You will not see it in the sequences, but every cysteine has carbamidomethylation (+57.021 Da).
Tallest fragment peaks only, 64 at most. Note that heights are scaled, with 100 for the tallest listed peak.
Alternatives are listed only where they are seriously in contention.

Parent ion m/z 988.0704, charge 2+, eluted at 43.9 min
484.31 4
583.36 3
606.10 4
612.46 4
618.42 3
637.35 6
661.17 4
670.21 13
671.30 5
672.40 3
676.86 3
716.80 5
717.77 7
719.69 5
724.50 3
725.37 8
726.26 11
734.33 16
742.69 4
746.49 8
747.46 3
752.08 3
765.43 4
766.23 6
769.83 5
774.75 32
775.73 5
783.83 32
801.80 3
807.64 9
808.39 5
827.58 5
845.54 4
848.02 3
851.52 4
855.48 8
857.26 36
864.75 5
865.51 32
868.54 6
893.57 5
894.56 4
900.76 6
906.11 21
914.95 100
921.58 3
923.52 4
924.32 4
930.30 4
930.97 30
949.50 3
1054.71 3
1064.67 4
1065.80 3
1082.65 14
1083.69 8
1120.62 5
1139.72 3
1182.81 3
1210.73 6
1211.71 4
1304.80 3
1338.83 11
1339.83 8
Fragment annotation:
y5	637.35
y6 +K	765.43
y8 +GA	893.57
y10 +KV	1120.62
y12 +AL	1304.80
y17^2	930.97
b8	855.48
b10 +KV	1082.65
b11 +G	1139.72
b12 +A	1210.73
b13 +K	1338.83
b13^2	670.21
b14^2 +K	734.33
b15^2 +V	783.83
b16^2 +Y	865.51
b17^2 +V	914.95
b7-17	725.37
b10-18	1064.67
a8	827.58
b10-18 M+1	1065.80
b10 M+1	1083.69
b12 M+1	1211.71
b13 M+1	1339.83
Possible sequences:
  DAAREKALKVGAKKVYVE (confidence 99%)
Mods: none
Molecular formula: C88H151N25O26
Precursor error: +0.0 ppm
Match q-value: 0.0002
Source protein: Argininosuccinate synthase (arg12, O94354)
Residues: 46-63
Neutral mass: 1974.126 Da

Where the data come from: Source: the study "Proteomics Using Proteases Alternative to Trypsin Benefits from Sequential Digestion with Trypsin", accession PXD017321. Organism of origin: Schizosaccharomyces pombe OY26. Sample conditions: strain: oy26; material: whole cell lysate; extract: in-gel digest with AspN. The protease used was Asp-N. The fragmentation method was CID, and the measurements were made on LTQ Orbitrap Elite. Fragments were measured at unit resolution, so match them within 0.5 m/z.